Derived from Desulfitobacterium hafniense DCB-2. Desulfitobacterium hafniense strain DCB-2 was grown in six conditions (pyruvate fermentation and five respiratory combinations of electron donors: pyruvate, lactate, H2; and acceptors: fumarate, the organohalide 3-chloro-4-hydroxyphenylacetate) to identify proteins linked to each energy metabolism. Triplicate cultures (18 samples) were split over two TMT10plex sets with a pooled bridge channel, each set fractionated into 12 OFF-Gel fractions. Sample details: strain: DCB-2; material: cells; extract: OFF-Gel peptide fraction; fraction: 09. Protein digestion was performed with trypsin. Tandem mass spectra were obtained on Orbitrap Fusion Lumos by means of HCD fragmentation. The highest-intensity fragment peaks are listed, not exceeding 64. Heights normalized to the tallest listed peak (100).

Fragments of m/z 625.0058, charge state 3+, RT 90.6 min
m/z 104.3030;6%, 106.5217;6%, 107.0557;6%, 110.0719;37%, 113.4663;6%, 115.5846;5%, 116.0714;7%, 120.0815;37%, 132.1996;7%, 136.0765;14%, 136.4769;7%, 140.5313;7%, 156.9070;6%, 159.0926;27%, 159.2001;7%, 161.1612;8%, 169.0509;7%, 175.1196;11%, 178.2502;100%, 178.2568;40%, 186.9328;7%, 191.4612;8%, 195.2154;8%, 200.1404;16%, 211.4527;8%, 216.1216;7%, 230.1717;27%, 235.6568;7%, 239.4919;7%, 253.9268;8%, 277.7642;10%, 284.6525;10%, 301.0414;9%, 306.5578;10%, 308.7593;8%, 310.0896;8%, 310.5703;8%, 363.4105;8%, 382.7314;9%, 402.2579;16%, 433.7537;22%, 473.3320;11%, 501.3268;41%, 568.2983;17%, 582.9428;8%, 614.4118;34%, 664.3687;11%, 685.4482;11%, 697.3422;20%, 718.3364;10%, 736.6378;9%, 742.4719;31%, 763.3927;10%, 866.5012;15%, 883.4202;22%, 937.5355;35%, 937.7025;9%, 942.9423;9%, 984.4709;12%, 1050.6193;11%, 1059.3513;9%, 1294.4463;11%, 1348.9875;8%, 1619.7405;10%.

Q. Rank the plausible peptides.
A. [TMT6plex]-ATVLAGFTWEHNAAR
ID confidence: secure, 99%
Other possibilities: nothing close

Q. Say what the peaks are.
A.
501.3268	b3
120.0815	Imm-F
110.0719	Imm-H
614.4118	b4
742.4719	b6
230.1717	tag ion
159.0926	Imm-W
883.4202	y7
697.3422	y6
568.2983	y5
402.2579	b2
984.4709	y8
175.1196	y1
685.4482	b5
473.3320	a3
284.6525	y5++
216.1216	y4++

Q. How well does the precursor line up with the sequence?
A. We calculate m/z 625.0021, so the error is +5.9 ppm.

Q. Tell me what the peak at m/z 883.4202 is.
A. Peak m/z 883.4202 -> y7: the last 7 residues (WEHNAAR), charge 1+.